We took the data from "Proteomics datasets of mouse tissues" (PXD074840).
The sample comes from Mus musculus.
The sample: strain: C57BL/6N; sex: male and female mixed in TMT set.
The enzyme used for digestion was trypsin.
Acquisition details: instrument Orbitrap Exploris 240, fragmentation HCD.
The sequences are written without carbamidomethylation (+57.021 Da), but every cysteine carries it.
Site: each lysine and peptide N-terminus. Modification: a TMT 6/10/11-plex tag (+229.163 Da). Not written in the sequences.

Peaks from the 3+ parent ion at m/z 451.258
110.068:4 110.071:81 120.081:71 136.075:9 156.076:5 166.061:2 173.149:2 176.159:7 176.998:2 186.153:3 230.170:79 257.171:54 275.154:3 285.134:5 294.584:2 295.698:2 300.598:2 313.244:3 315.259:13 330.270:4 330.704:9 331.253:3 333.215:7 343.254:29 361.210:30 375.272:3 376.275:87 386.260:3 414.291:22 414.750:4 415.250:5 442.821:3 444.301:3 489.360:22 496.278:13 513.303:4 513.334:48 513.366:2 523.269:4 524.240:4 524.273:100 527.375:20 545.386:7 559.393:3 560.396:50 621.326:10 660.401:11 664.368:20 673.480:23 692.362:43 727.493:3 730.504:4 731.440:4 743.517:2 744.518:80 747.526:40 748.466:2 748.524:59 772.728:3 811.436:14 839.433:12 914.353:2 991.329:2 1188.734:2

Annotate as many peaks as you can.
y1+ +K = 376.275 | y2+ +H = 513.334 | y2++ = 257.171 | y3+ +F = 660.401 | y3++ = 330.704 | y4+ +A = 731.440 | y5++ +P = 414.750 | y6++ +Y = 496.278 | b1+ +M = 361.210 | b2+ +Y = 524.273 | b3+ +P = 621.326 | b4+ +A = 692.362 | b5+ +F = 839.433 | a1+ = 333.215 | a4+ = 664.368 | a5+ = 811.436 | int FH = 285.134 | immonium H = 110.071 | immonium F = 120.081 | immonium Y = 136.075 | cleaved tag = 230.170

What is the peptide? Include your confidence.
MYPAFHK 99%

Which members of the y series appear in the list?
y1, y2, y3, y4, y5 and y6.